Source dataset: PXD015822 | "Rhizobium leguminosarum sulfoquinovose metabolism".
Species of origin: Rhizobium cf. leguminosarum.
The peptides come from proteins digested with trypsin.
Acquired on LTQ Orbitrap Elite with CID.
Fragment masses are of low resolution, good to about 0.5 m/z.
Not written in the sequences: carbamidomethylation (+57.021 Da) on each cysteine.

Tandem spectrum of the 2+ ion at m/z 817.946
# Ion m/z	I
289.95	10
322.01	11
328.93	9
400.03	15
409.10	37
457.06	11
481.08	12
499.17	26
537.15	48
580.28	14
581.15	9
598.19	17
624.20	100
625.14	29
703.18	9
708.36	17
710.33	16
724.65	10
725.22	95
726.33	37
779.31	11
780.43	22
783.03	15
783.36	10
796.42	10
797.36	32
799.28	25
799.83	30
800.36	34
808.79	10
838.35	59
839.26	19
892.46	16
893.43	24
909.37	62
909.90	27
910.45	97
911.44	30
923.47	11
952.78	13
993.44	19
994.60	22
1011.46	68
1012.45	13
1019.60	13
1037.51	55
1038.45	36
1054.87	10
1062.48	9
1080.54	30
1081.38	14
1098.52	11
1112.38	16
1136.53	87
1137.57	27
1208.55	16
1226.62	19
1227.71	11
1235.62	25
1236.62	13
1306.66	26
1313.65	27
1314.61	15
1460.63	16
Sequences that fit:
  NTLAVVQAITSQSFR (0.99)
Formula: C71H119N21O23
Cleavages seen: 13 of 14
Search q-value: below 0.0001
Order not fixed by the main ion series: N1-T2
Ions assigned: 322.01 -> y2; 400.03 -> b4; 409.10 -> y3; 499.17 -> b5; 537.15 -> y4; 580.28 -> b6-H2O; 598.19 -> b6; 624.20 -> y5; 625.14 -> y5 M+1; 708.36 -> b7-H2O; 710.33 -> y13^2+; 725.22 -> y6; 779.31 -> b8-H2O; 780.43 -> b8-NH3; 797.36 -> b8; 808.79 -> prec-H2O^2+; 838.35 -> y7; 839.26 -> y7 M+1; 892.46 -> b9-H2O; 893.43 -> b9-NH3; 909.37 -> y8; 910.45 -> b9; 911.44 -> b9 M+1; 993.44 -> b10-H2O; 1011.46 -> b10; 1012.45 -> b10 M+1; 1037.51 -> y9; 1038.45 -> y9 M+1; 1080.54 -> b11-H2O; 1081.38 -> b11-H2O M+1; 1098.52 -> b11; 1136.53 -> y10; 1137.57 -> y10 M+1; 1208.55 -> b12-H2O; 1226.62 -> b12; 1227.71 -> b12 M+1; 1235.62 -> y11; 1236.62 -> y11 M+1; 1306.66 -> y12; 1313.65 -> b13; 1314.61 -> b13 M+1; 1460.63 -> b14